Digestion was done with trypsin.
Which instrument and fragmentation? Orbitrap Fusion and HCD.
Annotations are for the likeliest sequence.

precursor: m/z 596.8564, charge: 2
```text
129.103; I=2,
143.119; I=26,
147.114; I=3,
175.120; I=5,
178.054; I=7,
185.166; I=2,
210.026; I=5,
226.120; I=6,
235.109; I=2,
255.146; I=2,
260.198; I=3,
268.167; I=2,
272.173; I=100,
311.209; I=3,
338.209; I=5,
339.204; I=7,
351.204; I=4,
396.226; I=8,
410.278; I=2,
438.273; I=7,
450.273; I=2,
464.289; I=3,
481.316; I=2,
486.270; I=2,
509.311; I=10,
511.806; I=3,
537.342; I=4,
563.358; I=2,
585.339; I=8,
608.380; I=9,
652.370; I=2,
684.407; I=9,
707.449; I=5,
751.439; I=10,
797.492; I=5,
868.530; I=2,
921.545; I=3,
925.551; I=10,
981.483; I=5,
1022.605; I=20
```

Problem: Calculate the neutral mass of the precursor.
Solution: The value is 1191.698 Da, the product of (m/z − 1.00728) and 2.

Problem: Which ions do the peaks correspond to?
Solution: [(143.119, "a1"), (175.120, "y1"), (226.120, "int. PGA"), (255.146, "y2-17"), (268.167, "b2"), (272.173, "y2"), (339.204, "int. PGAL"), (396.226, "b4"), (438.273, "int. PGALV"), (481.316, "a5"), (486.270, "y4"), (509.311, "b5"), (511.806, "y10^2"), (537.342, "int. PGALVV"), (585.339, "y5"), (608.380, "b6"), (684.407, "y6"), (707.449, "b7"), (797.492, "y7"), (868.530, "y8"), (921.545, "b9"), (925.551, "y9"), (1022.605, "y10")]

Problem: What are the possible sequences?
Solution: (+57.02)-LPGALVVVDPR, probability 90%

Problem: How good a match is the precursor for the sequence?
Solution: We calculate m/z 596.8561, so the error is +0.6 ppm.